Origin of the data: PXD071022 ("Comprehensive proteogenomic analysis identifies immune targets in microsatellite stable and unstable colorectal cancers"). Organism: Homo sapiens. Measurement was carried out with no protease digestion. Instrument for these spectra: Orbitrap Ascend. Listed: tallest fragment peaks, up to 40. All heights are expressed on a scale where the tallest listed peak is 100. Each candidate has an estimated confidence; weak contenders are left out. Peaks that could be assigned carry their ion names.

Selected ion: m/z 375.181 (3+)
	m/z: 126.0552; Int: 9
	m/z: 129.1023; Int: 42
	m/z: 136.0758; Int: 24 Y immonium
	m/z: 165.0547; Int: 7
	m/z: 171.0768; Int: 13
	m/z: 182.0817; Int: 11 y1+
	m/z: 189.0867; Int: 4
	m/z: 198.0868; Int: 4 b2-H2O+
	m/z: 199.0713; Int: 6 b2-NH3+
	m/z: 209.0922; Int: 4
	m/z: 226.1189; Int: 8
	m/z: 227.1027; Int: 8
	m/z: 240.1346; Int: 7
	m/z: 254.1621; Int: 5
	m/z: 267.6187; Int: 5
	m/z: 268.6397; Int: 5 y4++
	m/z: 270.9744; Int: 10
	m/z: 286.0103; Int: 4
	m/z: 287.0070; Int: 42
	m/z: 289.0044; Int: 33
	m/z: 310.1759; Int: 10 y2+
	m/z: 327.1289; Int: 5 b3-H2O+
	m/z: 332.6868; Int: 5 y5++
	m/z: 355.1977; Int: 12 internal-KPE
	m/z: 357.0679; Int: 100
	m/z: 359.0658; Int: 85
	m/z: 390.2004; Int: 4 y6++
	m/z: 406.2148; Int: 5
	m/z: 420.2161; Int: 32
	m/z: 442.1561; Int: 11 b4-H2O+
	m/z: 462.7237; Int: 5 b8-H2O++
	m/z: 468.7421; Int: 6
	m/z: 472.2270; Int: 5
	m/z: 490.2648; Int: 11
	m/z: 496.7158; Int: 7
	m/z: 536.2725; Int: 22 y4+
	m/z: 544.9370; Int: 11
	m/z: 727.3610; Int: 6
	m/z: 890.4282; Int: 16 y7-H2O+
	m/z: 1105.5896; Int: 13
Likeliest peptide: QSEDKPEKY (almost certain, 99%)
Monoisotopic mass: 1122.5193 Da
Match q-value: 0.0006
Source protein: Aquaporin-9 (AQP9, O43315)
Position in protein: 281-289
Order taken from the database: Q1-E3, P6-E7